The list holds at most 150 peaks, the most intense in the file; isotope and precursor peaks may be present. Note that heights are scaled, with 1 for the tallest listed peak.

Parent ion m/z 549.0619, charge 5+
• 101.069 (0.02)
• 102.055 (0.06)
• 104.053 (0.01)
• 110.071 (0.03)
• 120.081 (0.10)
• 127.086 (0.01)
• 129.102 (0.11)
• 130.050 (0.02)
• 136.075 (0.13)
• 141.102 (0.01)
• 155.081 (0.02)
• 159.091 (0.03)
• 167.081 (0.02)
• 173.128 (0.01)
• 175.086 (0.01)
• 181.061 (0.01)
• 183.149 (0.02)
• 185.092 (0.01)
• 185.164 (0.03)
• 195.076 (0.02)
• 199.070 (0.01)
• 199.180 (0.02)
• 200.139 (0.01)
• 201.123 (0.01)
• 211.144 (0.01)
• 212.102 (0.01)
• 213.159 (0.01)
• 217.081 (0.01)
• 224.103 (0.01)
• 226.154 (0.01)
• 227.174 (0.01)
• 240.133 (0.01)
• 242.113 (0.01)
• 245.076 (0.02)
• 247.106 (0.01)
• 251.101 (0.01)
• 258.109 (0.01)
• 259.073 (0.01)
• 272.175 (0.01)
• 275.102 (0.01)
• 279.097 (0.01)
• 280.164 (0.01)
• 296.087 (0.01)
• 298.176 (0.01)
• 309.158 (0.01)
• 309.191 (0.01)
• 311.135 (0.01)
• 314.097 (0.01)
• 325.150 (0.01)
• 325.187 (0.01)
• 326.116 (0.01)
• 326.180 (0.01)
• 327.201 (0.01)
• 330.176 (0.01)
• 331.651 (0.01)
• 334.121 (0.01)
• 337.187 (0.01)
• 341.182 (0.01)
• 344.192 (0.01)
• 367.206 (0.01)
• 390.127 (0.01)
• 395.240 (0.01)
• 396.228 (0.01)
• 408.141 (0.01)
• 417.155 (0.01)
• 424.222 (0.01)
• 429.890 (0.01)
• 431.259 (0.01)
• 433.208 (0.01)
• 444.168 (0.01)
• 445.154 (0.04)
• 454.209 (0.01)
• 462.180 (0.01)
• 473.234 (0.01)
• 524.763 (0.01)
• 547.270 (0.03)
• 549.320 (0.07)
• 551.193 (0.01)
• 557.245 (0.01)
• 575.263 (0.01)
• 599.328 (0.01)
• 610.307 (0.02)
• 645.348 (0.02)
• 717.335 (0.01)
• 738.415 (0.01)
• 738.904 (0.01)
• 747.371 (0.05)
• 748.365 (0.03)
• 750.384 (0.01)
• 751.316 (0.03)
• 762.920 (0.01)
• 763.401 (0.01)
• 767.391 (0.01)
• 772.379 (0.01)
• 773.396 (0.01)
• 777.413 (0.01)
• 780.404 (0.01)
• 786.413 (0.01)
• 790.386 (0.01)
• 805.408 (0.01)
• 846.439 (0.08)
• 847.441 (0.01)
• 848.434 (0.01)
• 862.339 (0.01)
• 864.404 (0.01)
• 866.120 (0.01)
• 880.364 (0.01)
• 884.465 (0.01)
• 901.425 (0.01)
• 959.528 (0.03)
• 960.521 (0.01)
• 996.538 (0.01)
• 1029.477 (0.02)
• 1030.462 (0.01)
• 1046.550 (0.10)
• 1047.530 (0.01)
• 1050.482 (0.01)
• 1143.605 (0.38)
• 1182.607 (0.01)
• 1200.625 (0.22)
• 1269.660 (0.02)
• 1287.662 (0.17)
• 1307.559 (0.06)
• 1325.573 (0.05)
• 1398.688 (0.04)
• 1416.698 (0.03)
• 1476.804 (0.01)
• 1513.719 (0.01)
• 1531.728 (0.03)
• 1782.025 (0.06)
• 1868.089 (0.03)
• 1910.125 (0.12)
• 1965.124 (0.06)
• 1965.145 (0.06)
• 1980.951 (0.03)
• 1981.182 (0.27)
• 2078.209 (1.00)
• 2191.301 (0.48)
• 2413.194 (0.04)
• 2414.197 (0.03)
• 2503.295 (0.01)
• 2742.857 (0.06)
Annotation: 1143.605: y_9, 1200.625: y_10, 1287.662: y_11, 136.075: Imm-Y, 1046.550: y_8, 120.081: Imm-F, 846.439: y_6, 102.055: Imm-E, 1307.559: b_10-H2O, 1325.573: b_10, 747.371: y_5, 1398.688: y_12-H2O, 445.154: b_3-NH3, 959.528: y_7, 1416.698: y_12, 159.091: Imm-W, 110.071: Imm-H, 1531.728: y_13, 547.270: a_4, 1029.477: b_8-H2O, 610.307: y_4, 1269.660: y_11-H2O, 101.069: a_1, 575.263: b_4, 259.073: b_2-NH3, 326.116: y_2, 212.102: b_2-CH4SO, 557.245: b_4-H2O, 1513.719: y_13-H2O, 772.379: b_6-H2O, 462.180: b_3, 104.053: Imm-M, 298.176: int. PSI, 280.164: int. PSI-H2O, 901.425: b_7-NH3, 1030.462: b_8-NH3, 242.113: int. SGP, 473.234: int. SKQE, 1182.607: y_10-H2O, 429.890: y_11+++, 224.103: int. SGP-H2O, 444.168: b_3-H2O, 454.209: y_3, 408.141: int. EYD, 790.386: b_6, 344.192: int. SKQ, 847.441: y_6 iso1, 390.127: int. EYD-H2O, 326.180: int. SKQ-H2O
Peptide candidates: {"QM(ox)WISKQEYDESGPSIVHRKC(cam)F": "99%"}
Elemental formula: C120H181N33O37S2 | Mass error: -0.2 ppm | Bond coverage: 15 of 21 | Precursor neutral mass: 2740.273 Da | Residues whose order the peaks leave open: Q1-W3, S5-K6, Q7-Y9, C21-F22

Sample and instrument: Organism of origin: Mus musculus. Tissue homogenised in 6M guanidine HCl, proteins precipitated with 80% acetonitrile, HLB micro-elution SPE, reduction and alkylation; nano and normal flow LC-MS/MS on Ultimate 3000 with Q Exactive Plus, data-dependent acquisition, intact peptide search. Measurement was carried out with no protease digestion.